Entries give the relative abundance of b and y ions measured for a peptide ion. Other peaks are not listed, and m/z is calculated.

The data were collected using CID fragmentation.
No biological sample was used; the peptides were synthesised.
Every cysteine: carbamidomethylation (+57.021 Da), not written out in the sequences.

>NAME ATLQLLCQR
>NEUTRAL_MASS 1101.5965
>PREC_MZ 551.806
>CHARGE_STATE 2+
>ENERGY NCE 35
mass/charge I Annotation
173.092 16 b2
175.119 40 y1
286.176 37 b3
288.650 7 y4^2+
303.178 173 y2
345.192 2 y5^2+
414.235 143 b4
463.208 999 y3
465.763 606 y7^2+
516.287 48 y8^2+
527.319 330 b5
576.292 819 y4
640.403 464 b6
689.376 632 y5
800.433 122 b7
817.435 335 y6
928.492 77 b8
930.519 85 y7
1031.567 1 y8

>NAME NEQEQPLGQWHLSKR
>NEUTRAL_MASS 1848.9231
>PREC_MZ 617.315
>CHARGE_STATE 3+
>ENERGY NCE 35
mass/charge I Annotation
175.119 4 y1
244.093 74 b2
303.214 6 y2
320.698 7 y5^2+
372.151 59 b3
390.246 18 y3
413.738 16 y6^2+
477.767 15 y7^2+
501.194 79 b4
503.330 22 y4
506.278 88 y8^2+
562.820 10 y9^2+
611.346 441 y10^2+
629.253 30 b5
640.389 7 y5
674.307 21 b11^2+
675.375 223 y11^2+
726.305 3 b6
730.849 95 b12^2+
739.897 497 y12^2+
774.365 3 b13^2+
803.926 999 y13^2+
826.468 13 y6
838.413 17 b14^2+
839.389 13 b7
868.447 32 y14^2+
1011.548 2 y8
1024.469 3 b9
1124.632 1 y9
1221.685 2 y10
1547.724 1 b13

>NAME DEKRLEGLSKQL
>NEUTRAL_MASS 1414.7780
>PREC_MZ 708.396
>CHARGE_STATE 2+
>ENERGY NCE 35
mass/charge I Annotation
245.077 22 b2
260.160 54 y2
323.200 3 y6^2+
373.172 9 b3
386.203 12 b6^2+
388.255 36 y3
444.263 21 y8^2+
471.256 8 b8^2+
475.287 64 y4
522.314 27 y9^2+
529.273 55 b4
578.820 251 b10^2+
586.362 519 y10^2+
588.372 37 y5
642.357 266 b5
642.849 999 b11^2+
645.393 159 y6
650.883 613 y11^2+
771.400 178 b6
774.436 32 y7
828.421 42 b7
887.520 41 y8
941.505 191 b8
1028.537 72 b9
1043.621 34 y9
1156.632 306 b10
1171.716 15 y10
1284.691 1 b11

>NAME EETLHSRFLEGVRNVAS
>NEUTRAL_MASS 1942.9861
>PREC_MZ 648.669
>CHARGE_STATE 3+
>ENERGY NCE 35
mass/charge I Annotation
259.092 30 b2
276.155 5 y3
305.645 8 b5^2+
323.188 4 y6^2+
349.161 7 b6^2+
351.698 7 y7^2+
360.140 45 b3
390.198 15 y4
416.220 15 y8^2+
427.212 105 b7^2+
472.762 53 y9^2+
473.224 25 b4
500.746 159 b8^2+
546.296 140 y10^2+
546.299 140 y5
557.288 636 b9^2+
610.283 112 b5
621.809 256 b10^2+
624.346 119 y11^2+
645.368 1 y6
650.320 21 b11^2+
667.862 730 y12^2+
697.315 47 b6
699.854 52 b12^2+
702.389 574 y7
736.392 999 y13^2+
777.905 37 b13^2+
792.934 269 y14^2+
831.432 466 y8
834.926 132 b14^2+
843.458 851 y15^2+
884.460 697 b15^2+
907.979 29 y16^2+
919.979 566 b16^2+
944.516 185 y9
1000.485 16 b8
1091.584 65 y10
1113.569 16 b9
1242.611 10 b10
1299.633 1 b11
1398.701 1 b12

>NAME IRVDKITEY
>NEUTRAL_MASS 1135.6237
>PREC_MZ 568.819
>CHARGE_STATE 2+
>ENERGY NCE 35
mass/charge I Annotation
182.081 112 y1
270.192 155 b2
306.695 7 b5^2+
311.124 77 y2
327.179 12 y5^2+
363.237 53 b6^2+
369.261 67 b3
412.171 170 y3
413.761 216 b7^2+
434.227 17 y7^2+
478.282 999 b8^2+
484.288 644 b4
512.277 56 y8^2+
525.255 50 y4
612.383 489 b5
653.350 155 y5
725.467 942 b6
768.377 47 y6
826.515 447 b7
867.446 85 y7
955.557 96 b8
1023.547 3 y8

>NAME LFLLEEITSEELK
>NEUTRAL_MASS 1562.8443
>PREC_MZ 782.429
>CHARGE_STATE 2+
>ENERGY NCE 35
mass/charge I Annotation
260.197 41 y2
261.160 194 b2
374.244 253 b3
389.239 109 y3
487.328 138 b4
518.282 255 y4
539.269 10 y9^2+
595.811 18 y10^2+
605.314 709 y5
616.370 197 b5
652.353 232 y11^2+
706.362 809 y6
725.887 53 y12^2+
745.413 326 b6
819.446 446 y7
858.497 454 b7
948.488 668 y8
959.545 361 b8
1046.577 100 b9
1077.531 999 y9
1175.619 74 b10
1190.615 574 y10
1303.699 383 y11
1304.662 231 b11
1417.746 192 b12
1450.768 10 y12

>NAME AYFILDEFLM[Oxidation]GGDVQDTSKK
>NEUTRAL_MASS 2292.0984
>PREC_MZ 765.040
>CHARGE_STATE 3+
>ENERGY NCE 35
mass/charge I Annotation
232.147 3 y4^2+
235.108 45 b2
275.208 7 y2
362.240 11 y3
382.176 162 b3
403.224 30 y7^2+
460.738 17 y8^2+
463.287 22 y4
489.249 27 y9^2+
495.260 95 b4
517.759 62 y10^2+
578.314 18 y5
591.277 82 y11^2+
608.344 111 b5
647.819 84 y12^2+
706.373 62 y6
721.353 148 y13^2+
723.371 89 b6
785.875 70 y14^2+
805.441 33 y7
843.388 643 y15^2+
852.414 57 b7
899.930 999 y16^2+
956.472 556 y17^2+
977.490 33 y9
999.482 36 b8
1034.511 39 y10
1074.004 43 b19^2+
1111.538 17 y19^2+
1112.566 27 b9
1181.547 11 y11
1259.602 15 b10
1294.631 7 y12
1441.699 1 y13
1488.672 1 b13
1587.740 4 b14
1715.799 1 b15

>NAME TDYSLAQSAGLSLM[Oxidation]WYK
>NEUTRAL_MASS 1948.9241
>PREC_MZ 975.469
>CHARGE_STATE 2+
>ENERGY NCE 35
mass/charge I Annotation
310.176 40 y2
380.145 21 b3
467.177 28 b4
496.255 133 y3
507.260 47 y8^2+
580.261 120 b5
586.294 22 y10^2+
643.291 245 y4
650.324 68 y11^2+
651.298 122 b6
756.375 173 y5
779.357 240 b7
785.900 136 y14^2+
843.407 985 y6
866.389 208 b8
924.945 41 y16^2+
937.426 228 b9
956.491 410 y7
994.448 97 b10
1013.512 999 y8
1084.550 420 y9
1107.532 428 b11
1171.582 701 y10
1194.564 117 b12
1299.640 492 y11
1307.648 97 b13
1370.677 381 y12
1454.683 143 b14
1483.761 5 y13
1640.762 115 b15
1803.826 124 b16

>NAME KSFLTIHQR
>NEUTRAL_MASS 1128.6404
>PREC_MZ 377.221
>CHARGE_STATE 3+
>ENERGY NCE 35
mass/charge I Annotation
152.092 7 y2^2+
175.119 96 y1
182.105 4 b3^2+
216.134 33 b2
220.622 7 y3^2+
277.164 161 y4^2+
289.171 13 b5^2+
303.178 581 y2
327.688 149 y5^2+
345.713 13 b6^2+
363.203 68 b3
384.230 423 y6^2+
414.242 85 b7^2+
440.236 999 y3
457.764 989 y7^2+
476.287 51 b4
478.272 24 b8^2+
553.320 258 y4
577.334 122 b5
654.368 386 y5
690.419 78 b6
767.452 141 y6
827.477 25 b7
914.521 1 y7

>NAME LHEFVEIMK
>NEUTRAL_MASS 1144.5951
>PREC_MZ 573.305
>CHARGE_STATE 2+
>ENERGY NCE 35
mass/charge I Annotation
251.150 401 b2
264.134 1 b4^2+
278.153 32 y2
310.178 1 y5^2+
378.190 1 b6^2+
380.193 166 b3
391.237 59 y3
434.732 3 b7^2+
448.233 1 y7^2+
500.252 2 b8^2+
516.763 777 y8^2+
520.280 43 y4
527.261 24 b4
619.348 63 y5
626.330 36 b5
755.372 73 b6
766.417 298 y6
868.456 80 b7
895.459 999 y7
999.497 61 b8
1032.518 11 y8

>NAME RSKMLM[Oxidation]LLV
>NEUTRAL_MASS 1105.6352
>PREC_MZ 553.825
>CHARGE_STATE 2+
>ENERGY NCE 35
mass/charge I Annotation
231.170 28 y2
244.140 26 b2
252.142 3 b4^2+
344.254 22 y3
372.235 38 b3
382.201 47 b6^2+
432.258 6 y7^2+
438.743 484 b7^2+
491.290 25 y4
495.285 999 b8^2+
503.276 67 b4
604.374 5 y5
616.360 91 b5
735.414 28 y6
763.395 76 b6
863.509 4 y7
876.479 70 b7
950.541 4 y8
989.563 11 b8